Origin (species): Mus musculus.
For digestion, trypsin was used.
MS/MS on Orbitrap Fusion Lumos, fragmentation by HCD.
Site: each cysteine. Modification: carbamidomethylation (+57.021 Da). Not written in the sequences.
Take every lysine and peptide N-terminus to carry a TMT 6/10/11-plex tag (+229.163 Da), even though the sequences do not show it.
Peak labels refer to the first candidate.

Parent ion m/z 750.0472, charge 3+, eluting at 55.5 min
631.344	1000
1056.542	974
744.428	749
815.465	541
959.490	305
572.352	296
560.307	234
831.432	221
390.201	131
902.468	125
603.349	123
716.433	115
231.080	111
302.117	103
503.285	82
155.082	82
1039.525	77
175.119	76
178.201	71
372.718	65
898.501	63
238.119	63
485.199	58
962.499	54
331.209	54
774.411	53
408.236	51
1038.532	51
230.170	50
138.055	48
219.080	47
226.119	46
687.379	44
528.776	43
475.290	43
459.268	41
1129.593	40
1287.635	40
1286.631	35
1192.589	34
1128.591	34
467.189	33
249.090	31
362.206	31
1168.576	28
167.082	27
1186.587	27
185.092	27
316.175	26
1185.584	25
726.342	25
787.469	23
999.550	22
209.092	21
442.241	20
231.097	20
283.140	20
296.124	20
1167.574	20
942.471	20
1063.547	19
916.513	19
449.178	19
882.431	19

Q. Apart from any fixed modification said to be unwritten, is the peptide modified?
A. Yes, it bears oxidation on M7.

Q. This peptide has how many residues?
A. 20 residues.

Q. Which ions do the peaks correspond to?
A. 175.119 = y1+ +R; 331.209 = y3+ +GV; 459.268 = y4+ +Q; 572.352 = y5+ +L; 687.379 = y6+ +D; 774.411 = y7+ +S; 831.432 = y8+ +G; 902.468 = y9+ +A; 959.490 = y10+ +G; 1056.542 = y11+ +P; 528.776 = y11++; 1185.584 = y12+ +E; 1286.631 = y13+ +T; 390.201 = b1+ +C; 503.285 = b2+ +I; 560.307 = b3+ +G; 631.344 = b4+ +A; 744.428 = b5+ +I; 815.465 = b6+ +A; 962.499 = b7+ +M(ox); 1063.547 = b8+ +T; 1192.589 = b9+ +E; 442.241 = y4-NH3+; 942.471 = y10-NH3+; 1038.532 = y11-H2O+; 1039.525 = y11-NH3+; 1167.574 = y12-H2O+; 898.501 = b7-CH4SO+; 999.550 = b8-CH4SO+; 1128.591 = b9-CH4SO+; 362.206 = a1+; 475.290 = a2+; 603.349 = a4+; 716.433 = a5+; 787.469 = a6+; 155.082 = internal PG; 219.080 = internal AM(ox); 226.119 = internal PGA; 231.080 = internal M(ox)T-H2O; 231.097 = internal TE; 249.090 = internal M(ox)T; 283.140 = internal PGAG; 485.199 = internal PGAGSD; 230.170 = intact tag; 1129.593 = b9-CH4SO+ M+1; 1168.576 = y12-H2O+ M+1; 1186.587 = y12+ M+1; 1287.635 = y13+ M+1

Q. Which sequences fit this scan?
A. CIGAIAM(ox)TEPGAGSDLQGVR (0.99)

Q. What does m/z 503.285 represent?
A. m/z 503.285 corresponds to b2+, i.e. the first 2 residues (CI), charge 1+.